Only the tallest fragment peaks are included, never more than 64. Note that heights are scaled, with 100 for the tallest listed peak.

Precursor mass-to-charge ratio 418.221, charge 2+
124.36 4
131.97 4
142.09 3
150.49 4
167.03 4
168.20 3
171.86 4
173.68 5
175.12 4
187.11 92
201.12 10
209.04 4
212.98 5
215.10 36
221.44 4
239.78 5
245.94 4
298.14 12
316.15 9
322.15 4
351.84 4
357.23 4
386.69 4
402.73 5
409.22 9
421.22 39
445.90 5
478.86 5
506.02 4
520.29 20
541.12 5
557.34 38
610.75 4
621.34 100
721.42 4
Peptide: DVTVVM[Oxidation]R
Est. probability: 99%
Mods: oxidation on M6; Chemical formula: C34H62N10O12S; Intensity explained: 81%; Bonds covered: 5 of 6; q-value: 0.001; Precursor neutral mass: 834.427 Da; Order not fixed by the main ion series: D1-V2
Peak assignments: 175.12 y_1 | 322.15 y_2 | 421.22 y_3 | 520.29 y_4 | 621.34 y_5 | 215.10 b_2 | 316.15 b_3 | 357.23 y_3-CH4SO | 557.34 y_5-CH4SO | 298.14 b_3-H2O | 187.11 a_2 | 409.22 precursor-H2O^2 | 201.12 internal VT

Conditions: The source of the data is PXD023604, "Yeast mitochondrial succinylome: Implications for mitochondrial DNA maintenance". The sample was prepared from Saccharomyces cerevisiae. Experimental condition: material: mitochondria (mitoplasts); genotype: wild type; extract: anti-succinyllysine enrichment. The protease here was trypsin. These are HCD spectra acquired on LTQ Orbitrap Elite.